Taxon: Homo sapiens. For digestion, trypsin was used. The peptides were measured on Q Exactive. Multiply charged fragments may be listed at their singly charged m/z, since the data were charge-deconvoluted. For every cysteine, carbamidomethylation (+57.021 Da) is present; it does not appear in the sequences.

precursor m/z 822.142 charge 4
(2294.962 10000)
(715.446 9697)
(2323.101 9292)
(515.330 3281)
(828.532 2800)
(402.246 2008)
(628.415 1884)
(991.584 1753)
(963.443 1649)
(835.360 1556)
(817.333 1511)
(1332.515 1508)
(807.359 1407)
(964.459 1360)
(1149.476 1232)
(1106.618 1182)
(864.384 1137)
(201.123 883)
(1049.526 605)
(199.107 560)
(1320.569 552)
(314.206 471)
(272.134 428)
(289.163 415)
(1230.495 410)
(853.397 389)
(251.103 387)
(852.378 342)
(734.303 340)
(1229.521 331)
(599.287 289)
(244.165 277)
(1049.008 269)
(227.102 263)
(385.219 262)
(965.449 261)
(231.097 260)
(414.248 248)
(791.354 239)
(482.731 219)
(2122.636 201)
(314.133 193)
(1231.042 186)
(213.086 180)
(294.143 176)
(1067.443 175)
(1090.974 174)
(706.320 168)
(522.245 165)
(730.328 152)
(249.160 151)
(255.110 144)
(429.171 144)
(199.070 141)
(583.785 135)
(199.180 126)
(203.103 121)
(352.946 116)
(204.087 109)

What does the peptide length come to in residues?
27 residues.

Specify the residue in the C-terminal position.
That is arginine (R).

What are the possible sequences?
VGTRCCTKPESERMPCTEDYLSLILNR
Match probability: 0.98
Other contenders: nothing close

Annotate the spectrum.
* 199.107 = int(PE-CO)
* 201.123 = int(LS)
* 203.103 = int(TE-CO)
* 213.086 = int(TE-H2O)
* 227.102 = int(PE)
* 231.097 = int(TE)
* 272.134 = y2-NH3
* 289.163 = y2
* 314.133 = int(PES)
* 314.206 = int(LSL)
* 385.219 = y3-NH3
* 402.246 = y3
* 414.248 = b4
* 515.330 = y4
* 522.245 = b9-NH3++
* 628.415 = y5
* 715.446 = y6
* 734.303 = b6
* 807.359 = a7
* 817.333 = b7-H2O
* 828.532 = y7
* 835.360 = b7
* 963.443 = b8
* 991.584 = y8
* 1049.008 = y17++
* 1106.618 = y9
* 1229.521 = b20++
* 1320.569 = b22-H2O++
* 2294.962 = b19
* 2323.101 = y19